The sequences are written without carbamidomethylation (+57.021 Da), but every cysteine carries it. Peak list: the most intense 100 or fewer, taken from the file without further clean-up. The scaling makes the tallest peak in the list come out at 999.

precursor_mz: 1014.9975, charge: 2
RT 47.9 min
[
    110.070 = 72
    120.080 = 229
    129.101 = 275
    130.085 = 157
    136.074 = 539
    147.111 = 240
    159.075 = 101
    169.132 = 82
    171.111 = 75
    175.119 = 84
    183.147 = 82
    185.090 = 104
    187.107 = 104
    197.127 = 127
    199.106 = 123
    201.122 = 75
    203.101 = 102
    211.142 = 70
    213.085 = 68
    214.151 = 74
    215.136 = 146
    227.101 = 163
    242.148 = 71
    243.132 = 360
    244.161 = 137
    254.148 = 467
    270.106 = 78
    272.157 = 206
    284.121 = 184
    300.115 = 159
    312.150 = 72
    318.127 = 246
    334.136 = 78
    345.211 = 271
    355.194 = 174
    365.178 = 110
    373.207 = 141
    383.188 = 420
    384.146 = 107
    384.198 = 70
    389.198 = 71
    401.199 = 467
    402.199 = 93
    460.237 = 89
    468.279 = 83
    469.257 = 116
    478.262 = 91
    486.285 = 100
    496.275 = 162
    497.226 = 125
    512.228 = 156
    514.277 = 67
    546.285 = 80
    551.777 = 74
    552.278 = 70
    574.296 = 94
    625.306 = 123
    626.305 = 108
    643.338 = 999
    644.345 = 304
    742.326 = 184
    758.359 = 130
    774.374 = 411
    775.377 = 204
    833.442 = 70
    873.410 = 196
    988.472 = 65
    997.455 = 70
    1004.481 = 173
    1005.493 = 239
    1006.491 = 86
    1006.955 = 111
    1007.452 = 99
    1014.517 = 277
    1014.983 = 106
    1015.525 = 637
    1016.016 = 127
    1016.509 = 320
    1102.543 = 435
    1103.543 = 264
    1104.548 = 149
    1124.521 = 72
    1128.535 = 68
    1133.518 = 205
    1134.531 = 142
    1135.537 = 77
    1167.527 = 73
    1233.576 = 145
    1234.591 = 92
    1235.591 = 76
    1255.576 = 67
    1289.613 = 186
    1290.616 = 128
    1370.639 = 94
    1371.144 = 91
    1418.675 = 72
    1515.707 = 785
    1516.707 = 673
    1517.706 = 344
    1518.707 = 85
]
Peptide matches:
#1 GTIELPEGVEMVMPGDNIK: 99%
Modified residues: none
Theoretical neutral mass: 2027.9908 Da
Error: -5.1 ppm
Explained intensity: 48%
Bonds covered: 12 of 18
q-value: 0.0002
Labelled peaks:
- 147.111: y1+
- 546.285: y5+
- 643.338: y6+
- 774.374: y7+
- 1004.481: y9+
- 1133.518: y10+
- 1289.613: y12+
- 1418.675: y13+
- 1515.707: y14+
- 758.359: y14++
- 159.075: b2+
- 272.157: b3+
- 401.199: b4+
- 514.277: b5+
- 129.101: y1-H2O+
- 130.085: y1-NH3+
- 254.148: b3-H2O+
- 383.188: b4-H2O+
- 496.275: b5-H2O+
- 244.161: a3+
- 373.207: a4+
- 486.285: a5+
- 270.106: internal PGD
- 284.121: internal PEG
- 384.146: internal PGDN
- 512.228: internal PEGVE
- 402.199: b4+ isotope
- 644.345: y6+ isotope
- 775.377: y7+ isotope
- 1134.531: y10+ isotope
- 1135.537: y10+ 2nd isotope
- 1290.616: y12+ isotope
- 1516.707: y14+ isotope
- 1517.706: y14+ 2nd isotope
- 1518.707: y14+ 3rd isotope

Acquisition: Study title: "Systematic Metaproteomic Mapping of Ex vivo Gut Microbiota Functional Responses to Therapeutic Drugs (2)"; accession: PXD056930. The sample: organism: human gut metagenome; material: feces (ex vivo cultured gut microbiota). The enzyme used for digestion was trypsin. Acquisition: HCD on Orbitrap Exploris 480.